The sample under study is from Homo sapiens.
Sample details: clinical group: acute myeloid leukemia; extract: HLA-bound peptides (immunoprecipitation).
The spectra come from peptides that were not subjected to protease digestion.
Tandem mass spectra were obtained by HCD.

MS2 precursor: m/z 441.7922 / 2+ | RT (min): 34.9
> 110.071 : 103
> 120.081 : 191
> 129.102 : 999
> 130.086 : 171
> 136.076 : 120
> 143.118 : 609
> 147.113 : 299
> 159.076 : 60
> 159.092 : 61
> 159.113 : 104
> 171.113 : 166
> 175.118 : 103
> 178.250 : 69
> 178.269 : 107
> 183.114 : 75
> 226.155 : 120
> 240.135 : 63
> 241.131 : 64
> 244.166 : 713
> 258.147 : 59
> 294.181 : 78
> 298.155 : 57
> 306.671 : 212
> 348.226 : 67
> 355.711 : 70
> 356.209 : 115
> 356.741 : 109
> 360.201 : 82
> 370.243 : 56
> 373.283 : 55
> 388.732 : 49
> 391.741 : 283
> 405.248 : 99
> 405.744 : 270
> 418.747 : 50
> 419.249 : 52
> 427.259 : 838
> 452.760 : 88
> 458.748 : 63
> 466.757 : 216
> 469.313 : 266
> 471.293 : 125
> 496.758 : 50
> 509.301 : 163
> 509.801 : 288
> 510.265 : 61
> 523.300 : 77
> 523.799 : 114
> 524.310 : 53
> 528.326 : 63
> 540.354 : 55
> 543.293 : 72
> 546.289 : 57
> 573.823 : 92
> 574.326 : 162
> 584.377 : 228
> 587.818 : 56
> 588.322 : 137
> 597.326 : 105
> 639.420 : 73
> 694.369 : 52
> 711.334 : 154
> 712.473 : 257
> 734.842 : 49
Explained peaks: 147.113 [y1 +K]; 244.166 [y2 +P]; 471.293 [y5 +GAV]; 584.377 [y6 +L]; 712.473 [y7 +K]; 356.741 [y7 2+]; 171.113 [b2 +AV]; 469.313 [b5 +KLG]; 540.354 [b6 +A]; 639.420 [b7 +V]; 129.102 [y1-H2O]; 130.086 [y1-NH3]; 348.226 [y7-NH3 2+]; 226.155 [b5-H2O 2+]; 143.118 [a2]; 370.243 [int KLGA]
Best candidate: AVKLGAVPK
Conf.: 99%
Also possible: nothing close
Mods: none; Theoretical neutral mass: 881.5698 Da; Bond coverage: 7 of 8; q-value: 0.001; Protein: Sacsin (SACS, Q9NZJ4); Location: 2493-2501; Observed mass: 881.570 Da